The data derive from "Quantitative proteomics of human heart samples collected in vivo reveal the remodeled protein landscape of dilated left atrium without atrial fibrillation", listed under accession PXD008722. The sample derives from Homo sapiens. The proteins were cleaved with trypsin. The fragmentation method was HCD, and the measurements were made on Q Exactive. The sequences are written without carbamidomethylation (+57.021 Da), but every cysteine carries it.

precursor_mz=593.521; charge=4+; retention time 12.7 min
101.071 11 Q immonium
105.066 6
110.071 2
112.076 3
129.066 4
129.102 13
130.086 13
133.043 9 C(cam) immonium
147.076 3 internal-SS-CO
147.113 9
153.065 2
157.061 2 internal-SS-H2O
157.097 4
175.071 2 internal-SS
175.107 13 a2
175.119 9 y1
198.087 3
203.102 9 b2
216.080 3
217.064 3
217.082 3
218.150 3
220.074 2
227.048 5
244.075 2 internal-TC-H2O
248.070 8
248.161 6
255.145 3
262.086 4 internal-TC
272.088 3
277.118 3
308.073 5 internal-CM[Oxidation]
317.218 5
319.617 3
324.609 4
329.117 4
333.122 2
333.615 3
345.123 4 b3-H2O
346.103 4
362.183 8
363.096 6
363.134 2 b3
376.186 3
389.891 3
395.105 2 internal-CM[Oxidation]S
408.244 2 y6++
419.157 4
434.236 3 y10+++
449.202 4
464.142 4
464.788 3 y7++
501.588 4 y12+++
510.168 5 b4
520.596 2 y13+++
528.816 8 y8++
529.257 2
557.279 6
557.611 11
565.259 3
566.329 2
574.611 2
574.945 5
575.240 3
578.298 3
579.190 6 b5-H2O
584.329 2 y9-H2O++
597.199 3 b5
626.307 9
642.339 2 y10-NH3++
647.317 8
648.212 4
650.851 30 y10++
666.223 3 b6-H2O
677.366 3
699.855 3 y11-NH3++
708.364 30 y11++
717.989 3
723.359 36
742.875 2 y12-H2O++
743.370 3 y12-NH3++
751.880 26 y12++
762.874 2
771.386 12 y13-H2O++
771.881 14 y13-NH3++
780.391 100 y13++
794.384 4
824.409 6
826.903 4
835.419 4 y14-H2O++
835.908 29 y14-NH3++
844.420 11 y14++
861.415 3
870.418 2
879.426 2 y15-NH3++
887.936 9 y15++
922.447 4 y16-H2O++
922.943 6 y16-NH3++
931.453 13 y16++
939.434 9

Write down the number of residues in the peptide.
20 residues long.

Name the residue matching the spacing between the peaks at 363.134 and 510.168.
The spacing comes out at 147.034. That corresponds to methionine (M) with oxidation, residue mass 147.035.

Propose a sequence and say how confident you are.
TTCM[Oxidation]SSQGSDDEQIKRENIR, 99%

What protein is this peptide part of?
Septin-10 (SEPTIN10, Q9P0V9), residues 20 to 39.

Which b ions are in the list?
b2, b3, b4 and b5.